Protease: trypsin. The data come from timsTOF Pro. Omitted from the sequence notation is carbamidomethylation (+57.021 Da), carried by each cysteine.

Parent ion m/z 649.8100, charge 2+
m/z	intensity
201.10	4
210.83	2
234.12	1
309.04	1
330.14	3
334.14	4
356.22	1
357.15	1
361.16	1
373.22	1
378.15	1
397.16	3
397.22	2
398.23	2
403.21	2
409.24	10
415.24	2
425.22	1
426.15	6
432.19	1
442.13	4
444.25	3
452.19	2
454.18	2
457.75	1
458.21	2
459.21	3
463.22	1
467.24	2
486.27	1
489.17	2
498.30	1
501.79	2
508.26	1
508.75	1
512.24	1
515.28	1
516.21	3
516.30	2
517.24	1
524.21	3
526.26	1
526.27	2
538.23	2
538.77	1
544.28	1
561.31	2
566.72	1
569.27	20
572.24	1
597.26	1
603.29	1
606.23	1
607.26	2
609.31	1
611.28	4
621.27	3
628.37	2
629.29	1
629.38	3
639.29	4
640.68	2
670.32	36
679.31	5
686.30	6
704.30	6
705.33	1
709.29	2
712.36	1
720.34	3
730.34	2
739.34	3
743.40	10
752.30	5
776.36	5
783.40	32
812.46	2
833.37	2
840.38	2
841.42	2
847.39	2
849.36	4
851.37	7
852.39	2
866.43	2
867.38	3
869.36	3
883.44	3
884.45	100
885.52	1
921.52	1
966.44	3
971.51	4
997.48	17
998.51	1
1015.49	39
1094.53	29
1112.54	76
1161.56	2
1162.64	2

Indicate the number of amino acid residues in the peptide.
It has 11 residues.

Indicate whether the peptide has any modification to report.
None.

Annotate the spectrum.
y3 +YVK (409.24), y4 +C (569.27), y5 +T (670.32), y6 +L (783.40), y7 +T (884.45), y8 +M (1015.49), y9 +P (1112.54), b5 (516.21), b6 +L (629.29), b7 +T (730.34), y8-H2O (997.48), y9-H2O (1094.53), b4-H2O (397.16), b6-H2O (611.28), internal-TCYV (524.21), internal-LTCY (538.23), internal-PMTLT (544.28), internal-PMTLTC (704.30)

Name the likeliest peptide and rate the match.
* GEPMTLTCYVK, probability 0.99

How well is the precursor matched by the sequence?
We calculate m/z 649.8096, so the error is +0.6 ppm.

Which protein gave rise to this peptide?
Ig-like domain-containing protein (A0A8C2AY53, Cyprinus carpio), residues 382 to 392 (other genes whose proteins hold it: 9).